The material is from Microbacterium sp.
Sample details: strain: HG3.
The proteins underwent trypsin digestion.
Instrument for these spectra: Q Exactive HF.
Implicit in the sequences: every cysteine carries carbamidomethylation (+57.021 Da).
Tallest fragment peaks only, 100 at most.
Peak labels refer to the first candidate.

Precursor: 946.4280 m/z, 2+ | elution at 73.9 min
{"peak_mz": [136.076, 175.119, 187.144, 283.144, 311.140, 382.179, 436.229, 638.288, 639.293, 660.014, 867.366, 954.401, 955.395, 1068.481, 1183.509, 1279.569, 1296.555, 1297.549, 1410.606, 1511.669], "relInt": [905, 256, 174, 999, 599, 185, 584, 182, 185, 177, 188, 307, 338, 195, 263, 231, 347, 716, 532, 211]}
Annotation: y1 +R = 175.119 | y4 +GGF = 436.229 | y6 +SD = 638.288 | y8 +ND = 867.366 | y9 +S = 954.401 | y12 +NDL = 1296.555 | b2 +FY = 311.140 | b3 +A = 382.179 | a2 = 283.144 | Imm-Y = 136.076
Candidate sequences:
- FYATINDLSNDSDGGFR (prob. 99%)
Modified residues: none; Molecular formula: C82H118N22O30; Calculated mass: 1890.8384 Da; Mass error: +1.6 ppm; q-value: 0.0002; Precursor neutral mass: 1890.841 Da; Order not shown by the fragments: F1-Y2, T4-I5, N6-L8, N10-D11, S12-D13, G14-F16